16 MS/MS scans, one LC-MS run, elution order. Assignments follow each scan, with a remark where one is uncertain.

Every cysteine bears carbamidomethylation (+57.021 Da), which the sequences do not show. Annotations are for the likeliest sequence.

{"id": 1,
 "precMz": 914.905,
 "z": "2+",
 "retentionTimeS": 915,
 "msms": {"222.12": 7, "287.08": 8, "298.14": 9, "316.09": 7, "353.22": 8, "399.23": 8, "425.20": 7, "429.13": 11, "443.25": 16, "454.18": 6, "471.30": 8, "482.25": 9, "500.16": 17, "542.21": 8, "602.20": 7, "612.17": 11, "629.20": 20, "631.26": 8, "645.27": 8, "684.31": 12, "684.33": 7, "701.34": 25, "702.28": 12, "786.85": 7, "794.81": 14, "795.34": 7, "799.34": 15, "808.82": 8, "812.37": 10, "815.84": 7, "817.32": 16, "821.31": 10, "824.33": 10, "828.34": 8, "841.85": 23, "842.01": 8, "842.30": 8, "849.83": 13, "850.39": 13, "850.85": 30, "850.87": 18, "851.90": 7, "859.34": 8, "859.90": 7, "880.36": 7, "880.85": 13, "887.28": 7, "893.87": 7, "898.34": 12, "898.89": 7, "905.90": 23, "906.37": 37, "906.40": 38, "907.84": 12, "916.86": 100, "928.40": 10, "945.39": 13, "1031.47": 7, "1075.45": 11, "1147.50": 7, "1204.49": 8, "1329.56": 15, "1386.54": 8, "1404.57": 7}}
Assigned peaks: 850.87 [y13²⁺], 500.16 [b3 +QY(+79.97)Q], 629.20 [b4 +E], 612.17 [b4-NH3], 905.90 [precursor-H2O²⁺], 906.40 [precursor-NH3²⁺]
Proposed peptide: QY(+79.97)QEEIQELNEVAR
ID confidence: 0.60

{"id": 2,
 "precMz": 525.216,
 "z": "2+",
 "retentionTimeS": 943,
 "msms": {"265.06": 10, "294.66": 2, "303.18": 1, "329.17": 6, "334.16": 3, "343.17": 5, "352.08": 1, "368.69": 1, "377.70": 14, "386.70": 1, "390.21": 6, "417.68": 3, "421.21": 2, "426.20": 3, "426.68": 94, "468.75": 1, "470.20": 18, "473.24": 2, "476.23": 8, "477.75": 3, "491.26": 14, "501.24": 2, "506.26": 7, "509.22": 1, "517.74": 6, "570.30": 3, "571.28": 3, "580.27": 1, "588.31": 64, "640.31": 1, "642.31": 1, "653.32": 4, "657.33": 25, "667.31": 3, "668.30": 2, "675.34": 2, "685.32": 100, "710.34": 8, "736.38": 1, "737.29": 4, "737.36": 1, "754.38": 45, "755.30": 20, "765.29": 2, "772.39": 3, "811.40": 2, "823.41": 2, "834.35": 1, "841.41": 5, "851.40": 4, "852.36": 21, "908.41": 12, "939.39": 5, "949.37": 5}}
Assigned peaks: 506.26 [y5], 653.32 [y6 +F], 710.34 [y7 +G], 811.40 [y8 +T], 476.23 [precursor-H3PO4²⁺]
Proposed peptide: AS(+79.97)TGFGSNTK
ID confidence: 0.90

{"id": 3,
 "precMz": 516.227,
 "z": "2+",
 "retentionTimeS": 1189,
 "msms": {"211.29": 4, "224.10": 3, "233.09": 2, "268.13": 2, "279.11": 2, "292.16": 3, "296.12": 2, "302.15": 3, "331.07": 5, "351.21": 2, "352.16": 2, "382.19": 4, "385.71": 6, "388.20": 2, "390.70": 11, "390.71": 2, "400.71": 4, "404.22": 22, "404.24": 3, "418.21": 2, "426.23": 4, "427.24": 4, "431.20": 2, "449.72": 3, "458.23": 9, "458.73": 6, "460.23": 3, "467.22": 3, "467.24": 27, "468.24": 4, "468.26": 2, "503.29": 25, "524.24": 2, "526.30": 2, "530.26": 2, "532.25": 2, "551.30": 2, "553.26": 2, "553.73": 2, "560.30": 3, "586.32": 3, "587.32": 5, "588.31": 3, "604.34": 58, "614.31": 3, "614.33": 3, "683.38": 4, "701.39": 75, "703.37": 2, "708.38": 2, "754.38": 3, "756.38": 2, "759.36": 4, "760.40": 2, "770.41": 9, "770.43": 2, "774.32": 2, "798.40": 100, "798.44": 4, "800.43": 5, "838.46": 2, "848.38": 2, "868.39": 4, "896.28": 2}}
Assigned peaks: 404.22 [y3 +QTR], 503.29 [y4 +V], 604.34 [y5 +T], 701.39 [y6 +P], 868.39 [y7 +S(+79.97)], 331.07 [b2 +YS(+79.97)], 683.38 [y6-H2O], 770.41 [y7-H3PO4], 385.71 [y7-H3PO4²⁺], 233.09 [b2-H3PO4], 530.26 [b5-H3PO4], 759.36 [b7-H3PO4], 467.24 [precursor-H3PO4²⁺]
Proposed peptide: YS(+79.97)PTVQTR
ID confidence: 0.99

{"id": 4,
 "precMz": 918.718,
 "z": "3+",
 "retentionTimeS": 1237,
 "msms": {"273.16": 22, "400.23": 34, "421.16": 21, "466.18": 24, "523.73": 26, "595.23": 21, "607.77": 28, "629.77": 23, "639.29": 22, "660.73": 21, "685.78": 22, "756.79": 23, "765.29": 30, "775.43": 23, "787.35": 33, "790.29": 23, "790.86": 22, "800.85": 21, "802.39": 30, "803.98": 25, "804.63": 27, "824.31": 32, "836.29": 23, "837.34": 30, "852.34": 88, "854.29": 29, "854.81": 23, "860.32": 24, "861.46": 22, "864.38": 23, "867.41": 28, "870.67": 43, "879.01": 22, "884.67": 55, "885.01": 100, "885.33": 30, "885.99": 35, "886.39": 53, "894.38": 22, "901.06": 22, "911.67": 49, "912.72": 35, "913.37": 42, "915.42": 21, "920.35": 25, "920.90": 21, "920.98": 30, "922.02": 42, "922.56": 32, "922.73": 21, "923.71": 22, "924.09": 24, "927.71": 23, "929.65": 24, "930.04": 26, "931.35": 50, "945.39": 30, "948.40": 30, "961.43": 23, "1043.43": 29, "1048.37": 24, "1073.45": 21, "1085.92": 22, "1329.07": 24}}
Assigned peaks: 867.41 [y7], 595.23 [b5], 837.34 [b7 +QN], 765.29 [b13²⁺], 852.34 [b15²⁺ +SS], 1043.43 [b19²⁺], 756.79 [b13-NH3²⁺], 912.72 [precursor-H2O³⁺]
Proposed peptide: SRS(+79.97)PSQNSQQSFDSSSPPTPQCHK
ID confidence: 0.40
Competing matches: S(+79.97)RSPSQNSQQSFDSSSPPTPQCHK - 0.35; SRSPS(+79.97)QNSQQSFDSSSPPTPQCHK - 0.10

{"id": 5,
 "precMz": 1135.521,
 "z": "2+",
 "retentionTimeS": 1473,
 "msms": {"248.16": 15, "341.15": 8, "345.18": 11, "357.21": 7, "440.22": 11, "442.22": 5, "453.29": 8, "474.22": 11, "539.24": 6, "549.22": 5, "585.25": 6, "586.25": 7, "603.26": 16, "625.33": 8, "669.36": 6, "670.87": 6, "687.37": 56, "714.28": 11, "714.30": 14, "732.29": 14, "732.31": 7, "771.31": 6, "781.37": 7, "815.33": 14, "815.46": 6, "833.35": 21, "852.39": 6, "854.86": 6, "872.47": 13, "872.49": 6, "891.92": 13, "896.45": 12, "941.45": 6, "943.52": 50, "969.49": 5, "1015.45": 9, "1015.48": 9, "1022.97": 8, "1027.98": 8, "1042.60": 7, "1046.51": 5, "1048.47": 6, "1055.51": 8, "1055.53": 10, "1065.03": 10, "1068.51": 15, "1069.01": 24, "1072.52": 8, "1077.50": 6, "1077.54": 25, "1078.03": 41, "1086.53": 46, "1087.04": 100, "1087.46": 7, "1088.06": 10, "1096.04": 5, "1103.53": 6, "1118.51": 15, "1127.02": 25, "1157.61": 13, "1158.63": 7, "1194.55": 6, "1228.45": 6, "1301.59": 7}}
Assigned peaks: 248.16 [y2 +TK], 687.37 [y6], 815.46 [y7 +K], 872.49 [y8 +G], 943.52 [y9 +A], 1042.60 [y10 +V], 1157.61 [y11 +D], 345.18 [b3 +ESK], 474.22 [b4 +E], 603.26 [b5 +E], 732.31 [b6 +E], 833.35 [b7 +T], 1228.45 [b10 +S(+79.97)ID], 669.36 [y6-H2O], 585.25 [b5-H2O], 714.30 [b6-H2O], 815.33 [b7-H2O], 1015.45 [b9-H3PO4], 1086.53 [precursor-H3PO4²⁺], 1127.02 [precursor-NH3²⁺], 1087.04 [precursor-H3PO4²⁺ iso1]
Proposed peptide: ESKEEETS(+79.97)IDVAGKPNEVTK
ID confidence: 0.85
Competing matches: ESKEEET(+79.97)SIDVAGKPNEVTK - 0.15

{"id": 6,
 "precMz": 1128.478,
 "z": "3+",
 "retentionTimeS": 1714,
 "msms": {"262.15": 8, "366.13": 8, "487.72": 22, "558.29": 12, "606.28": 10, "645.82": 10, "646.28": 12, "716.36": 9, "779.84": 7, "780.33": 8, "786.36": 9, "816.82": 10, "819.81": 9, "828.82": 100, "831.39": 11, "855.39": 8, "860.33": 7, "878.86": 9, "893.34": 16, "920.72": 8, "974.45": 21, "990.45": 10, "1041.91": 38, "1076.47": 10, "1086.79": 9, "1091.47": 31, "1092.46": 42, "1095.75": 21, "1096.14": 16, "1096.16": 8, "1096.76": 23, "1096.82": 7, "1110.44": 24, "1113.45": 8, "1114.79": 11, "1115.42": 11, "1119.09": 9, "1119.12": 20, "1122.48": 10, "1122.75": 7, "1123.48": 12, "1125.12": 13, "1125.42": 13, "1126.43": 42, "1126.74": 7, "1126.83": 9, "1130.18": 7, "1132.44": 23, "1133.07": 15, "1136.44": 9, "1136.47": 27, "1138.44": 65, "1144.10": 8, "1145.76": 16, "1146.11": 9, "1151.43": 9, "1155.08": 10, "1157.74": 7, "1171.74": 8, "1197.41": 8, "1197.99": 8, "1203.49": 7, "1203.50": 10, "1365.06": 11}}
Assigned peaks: 558.29 [y5], 716.36 [y7 +GT], 831.39 [y8 +D], 1203.50 [b10], 1197.99 [b21²⁺], 1092.46 [b20-H3PO4²⁺], 1132.44 [b20-H2O²⁺], 1122.48 [precursor-H2O³⁺]
Proposed peptide: REESPM(+15.99)DVDQPS(+79.97)PSAQDTQSIASDGTPQGEK
ID confidence: 0.25
Competing matches: REESPM(+15.99)DVDQPSPSAQDTQS(+79.97)IASDGTPQGEK - 0.15; REESPM(+15.99)DVDQPSPSAQDTQSIAS(+79.97)DGTPQGEK - 0.10

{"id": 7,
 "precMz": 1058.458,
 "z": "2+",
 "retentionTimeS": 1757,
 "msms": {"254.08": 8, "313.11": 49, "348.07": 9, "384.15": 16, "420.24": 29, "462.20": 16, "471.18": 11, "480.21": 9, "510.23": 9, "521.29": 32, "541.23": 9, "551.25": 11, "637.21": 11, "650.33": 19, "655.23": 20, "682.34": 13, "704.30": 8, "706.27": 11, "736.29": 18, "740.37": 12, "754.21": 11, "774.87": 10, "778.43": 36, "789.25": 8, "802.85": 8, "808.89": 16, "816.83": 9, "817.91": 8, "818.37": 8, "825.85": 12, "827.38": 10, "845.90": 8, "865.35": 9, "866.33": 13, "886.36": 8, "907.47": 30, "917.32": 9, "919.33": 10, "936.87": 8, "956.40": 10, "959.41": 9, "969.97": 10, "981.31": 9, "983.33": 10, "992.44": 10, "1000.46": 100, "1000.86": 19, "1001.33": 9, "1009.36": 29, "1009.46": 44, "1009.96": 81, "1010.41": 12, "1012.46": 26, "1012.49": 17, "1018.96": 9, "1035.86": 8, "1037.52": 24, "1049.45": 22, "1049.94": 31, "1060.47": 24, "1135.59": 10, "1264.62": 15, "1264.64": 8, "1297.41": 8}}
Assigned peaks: 420.24 [y4], 521.29 [y5 +T], 650.33 [y6 +E], 778.43 [y7 +K], 907.47 [y8 +E], 1135.59 [y10 +VE], 1264.64 [y11 +E], 682.34 [y12²⁺ +V], 959.41 [y17²⁺], 313.11 [b3 +(-17.03)-QSN], 384.15 [b4 +A], 471.18 [b5 +S], 981.31 [b9], 655.23 [b7-H3PO4], 1009.46 [precursor-H3PO4²⁺], 1049.45 [precursor-H2O²⁺], 1049.94 [precursor-NH3²⁺], 1009.96 [precursor-H3PO4²⁺ iso1]
Proposed peptide: (-17.03)-QSNASS(+79.97)DVEVEEKETSVSK
ID confidence: 0.95

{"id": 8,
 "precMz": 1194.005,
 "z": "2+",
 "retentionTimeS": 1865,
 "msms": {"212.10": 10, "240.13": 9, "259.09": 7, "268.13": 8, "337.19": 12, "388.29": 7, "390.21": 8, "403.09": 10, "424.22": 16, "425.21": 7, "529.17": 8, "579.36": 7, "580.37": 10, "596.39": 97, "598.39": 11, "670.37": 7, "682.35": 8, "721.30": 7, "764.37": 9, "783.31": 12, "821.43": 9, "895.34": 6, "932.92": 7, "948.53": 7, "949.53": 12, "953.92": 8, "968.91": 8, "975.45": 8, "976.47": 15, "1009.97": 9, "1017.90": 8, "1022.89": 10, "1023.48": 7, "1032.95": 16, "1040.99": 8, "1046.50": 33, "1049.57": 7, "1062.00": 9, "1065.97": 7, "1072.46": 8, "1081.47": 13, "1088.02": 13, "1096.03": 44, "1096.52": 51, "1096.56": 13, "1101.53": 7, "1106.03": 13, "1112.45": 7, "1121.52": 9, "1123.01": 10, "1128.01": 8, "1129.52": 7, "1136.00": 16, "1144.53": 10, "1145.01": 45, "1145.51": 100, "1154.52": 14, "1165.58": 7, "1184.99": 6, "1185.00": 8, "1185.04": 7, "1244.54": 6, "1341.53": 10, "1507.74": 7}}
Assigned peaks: 596.39 [y5], 1046.50 [y9], 1022.89 [b17²⁺], 579.36 [y5-NH3], 948.53 [y9-H3PO4], 1507.74 [y14-H3PO4], 337.19 [b3-H2O], 424.22 [b4-H3PO4], 1112.45 [b19-NH3²⁺], 1145.01 [precursor-H3PO4²⁺], 1185.00 [precursor-H2O²⁺], 1145.51 [precursor-H3PO4²⁺ iso1]
Proposed peptide: KPES(+79.97)PYGNLCDAPDS(+79.97)PRPVK
ID confidence: 0.50
Competing matches: KPESPY(+79.97)GNLCDAPDS(+79.97)PRPVK - 0.40

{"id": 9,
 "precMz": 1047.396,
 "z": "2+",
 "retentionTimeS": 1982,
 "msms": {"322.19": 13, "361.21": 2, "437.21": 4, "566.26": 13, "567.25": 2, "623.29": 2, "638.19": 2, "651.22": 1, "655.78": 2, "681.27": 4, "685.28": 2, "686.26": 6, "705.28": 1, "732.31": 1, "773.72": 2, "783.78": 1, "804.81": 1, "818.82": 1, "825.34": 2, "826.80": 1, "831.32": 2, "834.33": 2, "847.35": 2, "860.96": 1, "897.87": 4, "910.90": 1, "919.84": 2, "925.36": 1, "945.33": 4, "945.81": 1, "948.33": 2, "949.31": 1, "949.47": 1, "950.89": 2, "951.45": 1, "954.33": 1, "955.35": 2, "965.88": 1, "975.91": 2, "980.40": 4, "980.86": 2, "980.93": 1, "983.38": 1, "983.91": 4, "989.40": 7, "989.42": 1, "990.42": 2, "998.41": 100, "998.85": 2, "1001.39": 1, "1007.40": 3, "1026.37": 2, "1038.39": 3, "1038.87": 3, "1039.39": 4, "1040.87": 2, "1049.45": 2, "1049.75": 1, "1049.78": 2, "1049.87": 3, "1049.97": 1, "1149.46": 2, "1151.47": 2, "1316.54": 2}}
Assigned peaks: 322.19 [y2 +FR], 437.21 [y3 +D], 566.26 [y4 +E], 681.27 [y5 +D], 945.33 [y7 +PS(+79.97)], 826.80 [y12²⁺], 955.35 [y14²⁺ +QE], 686.26 [b6], 989.42 [b8 +FR], 1149.46 [b9 +C], 847.35 [y7-H3PO4], 1007.40 [y8-H3PO4], 655.78 [y10-H3PO4²⁺], 998.41 [precursor-H3PO4²⁺], 1038.39 [precursor-H2O²⁺], 1038.87 [precursor-NH3²⁺]
Proposed peptide: SPQEEDFRCPS(+79.97)DEDFR
ID confidence: 0.99

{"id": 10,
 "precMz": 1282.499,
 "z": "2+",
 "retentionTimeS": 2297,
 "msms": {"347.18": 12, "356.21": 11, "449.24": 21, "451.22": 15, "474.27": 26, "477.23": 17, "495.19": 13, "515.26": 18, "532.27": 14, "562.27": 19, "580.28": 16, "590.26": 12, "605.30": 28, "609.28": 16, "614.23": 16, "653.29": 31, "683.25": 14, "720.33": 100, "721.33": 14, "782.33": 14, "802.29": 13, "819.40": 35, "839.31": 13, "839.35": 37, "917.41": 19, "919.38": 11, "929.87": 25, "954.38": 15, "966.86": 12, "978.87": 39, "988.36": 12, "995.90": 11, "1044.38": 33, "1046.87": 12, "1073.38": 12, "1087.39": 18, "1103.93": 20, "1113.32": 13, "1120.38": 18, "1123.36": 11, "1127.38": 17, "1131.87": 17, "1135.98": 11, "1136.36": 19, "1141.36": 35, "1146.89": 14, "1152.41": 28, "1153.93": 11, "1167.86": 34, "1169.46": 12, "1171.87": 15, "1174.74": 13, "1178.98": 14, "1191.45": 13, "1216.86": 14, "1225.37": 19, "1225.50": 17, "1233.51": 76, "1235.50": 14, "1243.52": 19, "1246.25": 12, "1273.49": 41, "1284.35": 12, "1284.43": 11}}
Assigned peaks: 451.22 [y3 +FER], 653.29 [y5 +SD], 782.33 [y6 +E], 839.35 [y7 +G], 954.38 [y8 +D], 978.87 [y17²⁺], 1044.38 [y18²⁺ +M], 1152.41 [y20²⁺ +SE], 477.23 [b4], 929.87 [y17-H3PO4²⁺], 590.26 [b5-H2O], 449.24 [a4], 1233.51 [precursor-H3PO4²⁺], 1273.49 [precursor-H2O²⁺]
Proposed peptide: IFSEMPEGESAQHS(+79.97)DGESDFER
ID confidence: 0.85

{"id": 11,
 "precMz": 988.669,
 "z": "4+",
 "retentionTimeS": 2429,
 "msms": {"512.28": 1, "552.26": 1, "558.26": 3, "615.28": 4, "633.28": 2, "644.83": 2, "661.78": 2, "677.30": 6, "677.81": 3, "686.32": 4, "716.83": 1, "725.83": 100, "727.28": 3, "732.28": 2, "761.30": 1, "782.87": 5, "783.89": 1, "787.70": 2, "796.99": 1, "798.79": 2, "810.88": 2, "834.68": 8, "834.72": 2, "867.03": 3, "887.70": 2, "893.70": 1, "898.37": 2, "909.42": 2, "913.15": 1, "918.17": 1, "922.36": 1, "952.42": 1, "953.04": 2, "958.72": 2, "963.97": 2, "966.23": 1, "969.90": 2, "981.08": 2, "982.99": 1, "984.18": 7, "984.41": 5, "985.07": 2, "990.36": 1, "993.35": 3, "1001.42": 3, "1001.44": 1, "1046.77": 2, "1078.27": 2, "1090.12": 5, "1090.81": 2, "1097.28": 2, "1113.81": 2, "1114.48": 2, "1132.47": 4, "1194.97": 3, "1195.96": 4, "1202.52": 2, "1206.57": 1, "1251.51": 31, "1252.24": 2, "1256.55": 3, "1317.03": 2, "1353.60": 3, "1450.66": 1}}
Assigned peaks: 558.26 [y6], 615.28 [y7 +G], 686.32 [y8 +A], 1001.42 [y11 +GEE], 1256.55 [y14 +PGT], 1353.60 [y15 +P], 677.30 [y15²⁺], 1450.66 [y16 +P], 725.83 [y16²⁺], 1194.97 [b19²⁺], 796.99 [b19³⁺], 1251.51 [b20²⁺ +L], 834.68 [b20³⁺], 867.03 [b21³⁺ +P], 984.41 [b25³⁺], 1202.52 [b33³⁺], 716.83 [y16-H2O²⁺], 984.18 [precursor-H2O⁴⁺]
Proposed peptide: NDS(+79.97)EEEERERDEEQEPPPLLPPPGTGEEAGPGGGDR
ID confidence: 0.90

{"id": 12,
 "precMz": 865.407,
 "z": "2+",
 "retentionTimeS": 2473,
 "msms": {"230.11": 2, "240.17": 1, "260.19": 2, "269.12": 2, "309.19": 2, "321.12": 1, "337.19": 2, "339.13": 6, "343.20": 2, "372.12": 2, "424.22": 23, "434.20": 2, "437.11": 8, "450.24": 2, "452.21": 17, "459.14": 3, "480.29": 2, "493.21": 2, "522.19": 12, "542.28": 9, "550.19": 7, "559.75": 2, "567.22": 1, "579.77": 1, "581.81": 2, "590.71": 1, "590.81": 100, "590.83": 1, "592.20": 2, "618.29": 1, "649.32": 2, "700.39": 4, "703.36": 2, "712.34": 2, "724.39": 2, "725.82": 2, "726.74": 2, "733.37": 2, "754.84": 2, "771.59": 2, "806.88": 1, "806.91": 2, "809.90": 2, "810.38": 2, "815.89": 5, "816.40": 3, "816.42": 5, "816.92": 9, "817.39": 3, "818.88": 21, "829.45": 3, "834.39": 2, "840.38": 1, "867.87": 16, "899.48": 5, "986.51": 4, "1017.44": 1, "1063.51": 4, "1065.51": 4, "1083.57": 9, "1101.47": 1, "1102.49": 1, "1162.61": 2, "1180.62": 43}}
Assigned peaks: 700.39 [y5], 899.48 [y8 +AGA], 450.24 [y8²⁺], 986.51 [y9 +S], 1083.57 [y10 +P], 542.28 [y10²⁺], 1180.62 [y11 +P], 590.81 [y11²⁺], 724.39 [y14²⁺ +PGI], 437.11 [b4], 550.19 [b5 +I], 1162.61 [y11-H2O], 581.81 [y11-H2O²⁺], 339.13 [b4-H3PO4], 452.21 [b5-H3PO4], 522.19 [a5], 816.42 [precursor-H3PO4²⁺]
Proposed peptide: DS(+79.97)PGIPPSAGAHQLFR
ID confidence: 0.90

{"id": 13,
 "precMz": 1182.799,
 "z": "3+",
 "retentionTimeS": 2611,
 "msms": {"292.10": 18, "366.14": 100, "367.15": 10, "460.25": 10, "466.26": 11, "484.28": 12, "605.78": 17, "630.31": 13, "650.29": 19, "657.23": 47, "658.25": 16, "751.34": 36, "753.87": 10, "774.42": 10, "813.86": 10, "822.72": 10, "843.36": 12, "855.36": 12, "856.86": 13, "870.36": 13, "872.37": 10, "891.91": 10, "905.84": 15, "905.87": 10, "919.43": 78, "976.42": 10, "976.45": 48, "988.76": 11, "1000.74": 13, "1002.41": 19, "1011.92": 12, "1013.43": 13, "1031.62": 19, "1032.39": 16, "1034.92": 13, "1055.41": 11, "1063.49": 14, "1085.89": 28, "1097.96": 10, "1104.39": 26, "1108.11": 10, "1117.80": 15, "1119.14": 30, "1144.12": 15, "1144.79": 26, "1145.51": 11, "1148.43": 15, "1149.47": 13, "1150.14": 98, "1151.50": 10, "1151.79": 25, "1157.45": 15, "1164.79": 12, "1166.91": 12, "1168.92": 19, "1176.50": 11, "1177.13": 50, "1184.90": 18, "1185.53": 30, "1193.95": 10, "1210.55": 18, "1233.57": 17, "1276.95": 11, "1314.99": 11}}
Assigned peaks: 650.29 [y6], 751.34 [y7 +T], 919.43 [y9 +PA], 976.45 [y10 +G], 1063.49 [y11 +S], 1210.55 [y12 +F], 605.78 [y12²⁺], 1002.41 [y19²⁺], 1085.89 [y20²⁺ +S(+79.97)], 484.28 [b5], 1145.51 [b10], 870.36 [b15²⁺], 1104.39 [b19²⁺], 1168.92 [b20²⁺ +E], 855.36 [y17-H3PO4²⁺], 466.26 [b5-H2O], 1055.41 [b19-H3PO4²⁺], 1276.95 [b22-H2O²⁺], 1150.14 [precursor-H3PO4³⁺], 1177.13 [precursor-NH3³⁺]
Proposed peptide: EGILADCEKEACS(+79.97)PVS(+79.97)EGDEFSGPATNTCGAK
ID confidence: 0.90

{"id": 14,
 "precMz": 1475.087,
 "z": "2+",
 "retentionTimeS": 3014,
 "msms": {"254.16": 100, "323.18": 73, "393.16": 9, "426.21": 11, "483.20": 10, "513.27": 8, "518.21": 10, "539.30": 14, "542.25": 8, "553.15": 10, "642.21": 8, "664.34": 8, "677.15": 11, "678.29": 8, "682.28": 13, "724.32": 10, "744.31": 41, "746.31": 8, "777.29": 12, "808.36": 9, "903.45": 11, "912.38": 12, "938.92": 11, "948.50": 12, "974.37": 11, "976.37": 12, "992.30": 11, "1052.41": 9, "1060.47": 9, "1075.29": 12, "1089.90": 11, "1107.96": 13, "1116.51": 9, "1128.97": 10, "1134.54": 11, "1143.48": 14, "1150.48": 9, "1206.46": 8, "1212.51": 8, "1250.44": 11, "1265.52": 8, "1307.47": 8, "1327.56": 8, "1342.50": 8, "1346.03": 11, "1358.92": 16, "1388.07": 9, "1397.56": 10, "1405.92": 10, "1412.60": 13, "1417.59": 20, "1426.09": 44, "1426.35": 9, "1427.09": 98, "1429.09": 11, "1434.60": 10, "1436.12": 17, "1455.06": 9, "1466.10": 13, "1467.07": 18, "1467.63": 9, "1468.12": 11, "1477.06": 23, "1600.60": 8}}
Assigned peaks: 724.32 [y6], 1434.60 [y13], 254.16 [b2 +RP], 518.21 [b4 +S(+79.97)P], 744.31 [b6 +PE], 323.18 [b3-H3PO4], 1417.59 [b12-H3PO4], 1206.46 [b21-H2O²⁺], 393.16 [a3], 1426.09 [precursor-H3PO4²⁺], 1466.10 [precursor-H2O²⁺]
Proposed peptide: RPS(+79.97)PPEPWDEEDGASCSTFFGSEER
ID confidence: 0.90

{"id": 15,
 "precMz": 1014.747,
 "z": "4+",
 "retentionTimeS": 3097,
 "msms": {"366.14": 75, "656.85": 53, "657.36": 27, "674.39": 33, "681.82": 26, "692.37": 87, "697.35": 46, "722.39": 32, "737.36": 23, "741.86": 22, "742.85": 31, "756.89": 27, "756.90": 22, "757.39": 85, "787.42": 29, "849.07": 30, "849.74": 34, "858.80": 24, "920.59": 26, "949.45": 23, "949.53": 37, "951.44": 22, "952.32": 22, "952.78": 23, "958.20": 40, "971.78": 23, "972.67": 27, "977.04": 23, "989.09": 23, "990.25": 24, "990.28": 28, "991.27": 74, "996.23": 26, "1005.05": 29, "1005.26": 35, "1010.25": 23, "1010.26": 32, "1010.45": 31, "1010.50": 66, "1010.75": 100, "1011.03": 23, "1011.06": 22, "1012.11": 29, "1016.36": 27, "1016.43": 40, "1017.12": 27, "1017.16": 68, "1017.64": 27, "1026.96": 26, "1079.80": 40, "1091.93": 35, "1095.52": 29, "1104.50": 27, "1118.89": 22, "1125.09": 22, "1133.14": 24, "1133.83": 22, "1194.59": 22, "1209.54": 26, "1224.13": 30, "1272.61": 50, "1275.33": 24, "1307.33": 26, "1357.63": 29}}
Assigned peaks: 674.39 [y6], 697.35 [y12²⁺], 1272.61 [y24²⁺], 656.85 [b12²⁺], 692.37 [b13²⁺ +A], 756.90 [b14²⁺ +E], 657.36 [y6-NH3], 990.25 [precursor-H3PO4⁴⁺], 1010.25 [precursor-H2O⁴⁺], 1010.50 [precursor-NH3⁴⁺], 1010.75 [precursor-NH3⁴⁺ iso1]
Proposed peptide: HPELTKPPPLMAAEPTAPLSHSASSDPADRLS(+79.97)PFLAAR
ID confidence: 0.40
Competing matches: HPELTKPPPLMAAEPTAPLS(+79.97)HSASSDPADRLSPFLAAR - 0.05; HPELTKPPPLMAAEPTAPLSHS(+79.97)ASSDPADRLSPFLAAR - 0.05

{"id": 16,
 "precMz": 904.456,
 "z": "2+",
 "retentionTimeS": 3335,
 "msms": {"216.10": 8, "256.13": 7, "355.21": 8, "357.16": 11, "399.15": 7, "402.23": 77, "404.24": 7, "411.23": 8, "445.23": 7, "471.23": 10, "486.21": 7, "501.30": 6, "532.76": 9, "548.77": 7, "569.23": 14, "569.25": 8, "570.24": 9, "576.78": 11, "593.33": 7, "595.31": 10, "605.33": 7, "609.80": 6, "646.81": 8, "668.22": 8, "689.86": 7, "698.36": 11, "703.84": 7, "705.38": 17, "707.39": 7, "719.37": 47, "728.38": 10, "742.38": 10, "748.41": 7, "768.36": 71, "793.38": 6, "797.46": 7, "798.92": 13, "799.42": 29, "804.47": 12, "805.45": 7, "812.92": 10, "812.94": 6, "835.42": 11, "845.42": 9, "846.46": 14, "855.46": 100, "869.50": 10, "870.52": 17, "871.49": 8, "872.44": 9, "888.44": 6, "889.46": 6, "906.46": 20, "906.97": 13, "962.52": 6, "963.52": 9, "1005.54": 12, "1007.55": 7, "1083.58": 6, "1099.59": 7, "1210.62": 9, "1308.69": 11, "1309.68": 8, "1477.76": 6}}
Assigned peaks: 402.23 [y4], 501.30 [y5 +V], 705.38 [y7 +FG], 804.47 [y8 +V], 962.52 [y10 +SA], 1099.59 [y11 +H], 703.84 [b13²⁺], 742.38 [y15-H3PO4²⁺], 798.92 [y16-H3PO4²⁺], 411.23 [b4-H3PO4], 748.41 [b7-H3PO4], 835.42 [b8-H3PO4], 906.46 [b9-H3PO4], 1005.54 [b10-H3PO4], 1308.69 [b13-H3PO4], 855.46 [precursor-H3PO4²⁺]
Proposed peptide: ILS(+79.97)DVTHSAVFGVPASK
ID confidence: 0.55
Competing matches: ILSDVT(+79.97)HSAVFGVPASK - 0.45

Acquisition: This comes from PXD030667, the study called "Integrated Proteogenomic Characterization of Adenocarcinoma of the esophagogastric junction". The sample under study is from Homo sapiens. Proteolysis was carried out with trypsin. Measured on autoflex.